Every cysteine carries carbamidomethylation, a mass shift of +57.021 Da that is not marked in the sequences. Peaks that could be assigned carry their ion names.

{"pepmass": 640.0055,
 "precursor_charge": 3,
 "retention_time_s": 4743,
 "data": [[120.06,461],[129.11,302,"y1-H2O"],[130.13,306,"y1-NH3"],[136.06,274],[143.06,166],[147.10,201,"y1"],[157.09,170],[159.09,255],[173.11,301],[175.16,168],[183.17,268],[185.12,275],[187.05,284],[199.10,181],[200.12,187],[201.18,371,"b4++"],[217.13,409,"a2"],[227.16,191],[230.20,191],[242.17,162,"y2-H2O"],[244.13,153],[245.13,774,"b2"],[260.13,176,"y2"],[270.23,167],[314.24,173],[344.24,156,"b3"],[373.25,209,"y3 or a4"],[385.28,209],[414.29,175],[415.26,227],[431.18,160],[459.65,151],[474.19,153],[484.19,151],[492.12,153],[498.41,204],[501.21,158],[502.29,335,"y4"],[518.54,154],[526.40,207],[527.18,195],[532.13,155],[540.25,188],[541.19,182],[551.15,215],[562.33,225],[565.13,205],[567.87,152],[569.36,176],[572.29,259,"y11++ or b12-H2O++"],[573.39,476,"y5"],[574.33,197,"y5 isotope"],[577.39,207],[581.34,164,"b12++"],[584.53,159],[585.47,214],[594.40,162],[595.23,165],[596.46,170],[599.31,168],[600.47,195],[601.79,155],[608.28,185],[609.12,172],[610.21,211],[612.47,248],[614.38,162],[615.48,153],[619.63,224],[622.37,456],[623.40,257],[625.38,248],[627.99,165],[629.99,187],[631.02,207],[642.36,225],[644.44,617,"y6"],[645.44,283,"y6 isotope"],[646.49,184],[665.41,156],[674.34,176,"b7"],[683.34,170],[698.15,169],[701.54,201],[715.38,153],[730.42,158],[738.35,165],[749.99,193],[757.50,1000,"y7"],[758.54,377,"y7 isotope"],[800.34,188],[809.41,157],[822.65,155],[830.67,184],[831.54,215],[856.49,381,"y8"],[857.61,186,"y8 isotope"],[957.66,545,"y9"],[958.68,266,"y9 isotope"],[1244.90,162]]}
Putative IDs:
1. DEVGDGTTSVTVLAAELLK: near certain
Modifications: none | Theoretical neutral mass: 1916.9943 Da | Precursor mass error: +0.2 ppm | Share of listed intensity explained: 36% | Cleavages seen: 12 of 18 | Source protein: T-complex protein 1 subunit beta (A0A913XD81) | Position in protein: 91-109 | Protein's organism: Exaiptasia diaphana | Measured neutral mass: 1916.995 Da | Peptide ends: one end was not made by the enzyme | Order not fixed by the main ion series: D1-E2, D5-T7, T8-V10, E16-L17

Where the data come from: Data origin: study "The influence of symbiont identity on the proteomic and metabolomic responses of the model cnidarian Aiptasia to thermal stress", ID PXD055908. The sample analysed here came from Exaiptasia diaphana. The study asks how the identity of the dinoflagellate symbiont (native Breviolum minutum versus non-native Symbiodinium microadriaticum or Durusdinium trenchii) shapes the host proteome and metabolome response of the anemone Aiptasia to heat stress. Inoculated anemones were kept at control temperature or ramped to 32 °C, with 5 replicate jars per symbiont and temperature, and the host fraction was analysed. Recorded for this sample: material: host tissue fraction (symbionts removed). The protease used was trypsin. Mass spectrometer Orbitrap Fusion Lumos, fragmentation HCD. MS2 resolution: low (0.5 m/z tolerance).